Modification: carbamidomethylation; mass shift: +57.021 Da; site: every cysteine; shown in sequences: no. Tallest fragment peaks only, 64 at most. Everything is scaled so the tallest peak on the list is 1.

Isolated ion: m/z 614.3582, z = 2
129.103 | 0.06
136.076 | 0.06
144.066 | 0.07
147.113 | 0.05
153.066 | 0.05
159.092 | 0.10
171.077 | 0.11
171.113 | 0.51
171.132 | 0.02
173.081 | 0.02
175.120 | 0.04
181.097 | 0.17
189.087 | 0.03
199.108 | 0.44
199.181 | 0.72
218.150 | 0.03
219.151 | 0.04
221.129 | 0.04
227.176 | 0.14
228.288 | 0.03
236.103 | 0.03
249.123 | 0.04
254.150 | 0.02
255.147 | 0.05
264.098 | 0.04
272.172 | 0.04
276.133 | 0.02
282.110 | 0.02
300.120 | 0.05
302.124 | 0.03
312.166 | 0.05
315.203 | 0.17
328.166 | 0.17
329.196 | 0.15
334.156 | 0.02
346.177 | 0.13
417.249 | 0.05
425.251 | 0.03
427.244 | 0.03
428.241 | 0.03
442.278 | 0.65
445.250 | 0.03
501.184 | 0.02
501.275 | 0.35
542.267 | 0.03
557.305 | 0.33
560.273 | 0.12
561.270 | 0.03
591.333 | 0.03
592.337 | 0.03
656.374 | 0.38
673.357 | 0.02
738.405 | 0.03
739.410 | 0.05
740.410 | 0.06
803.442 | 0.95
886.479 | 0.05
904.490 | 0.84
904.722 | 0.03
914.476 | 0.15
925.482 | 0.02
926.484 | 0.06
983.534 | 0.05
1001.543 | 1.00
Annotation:
ion	m/z
y1 +R	175.120
y2 +P	272.172
y3 +G	329.196
y4 +I	442.278
y5 +D	557.305
y6 +V	656.374
y7 +F	803.442
y8 +T	904.490
y9 +P	1001.543
y9 2+	501.275
b2 +LI	227.176
y2-NH3	255.147
y3-NH3	312.166
y4-NH3	425.251
y8-H2O	886.479
y9-H2O	983.534
a2	199.181
internal IG	171.113
internal PT-H2O	181.097
internal PT	199.108
internal TF-CO	221.129
internal TF	249.123
internal PTF-H2O	328.166
internal PTF	346.177
internal PTFVD	560.273
internal PTFVDI	673.357
Rank 1: LIPTFVDIGPR
Confidence in the match: 99%
PTMs: none; Molecular formula: C58H94N14O15; Precursor error: -0.4 ppm; Neutral mass: 1226.702 Da

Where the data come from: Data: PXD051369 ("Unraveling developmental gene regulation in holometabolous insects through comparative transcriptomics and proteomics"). Source species: Bombyx mori. Sample details: material: whole animal; time: egg, freshly laid (white); stage: egg. The peptides come from proteins digested with trypsin. Instrument: Orbitrap Exploris 480 (fragmentation by HCD).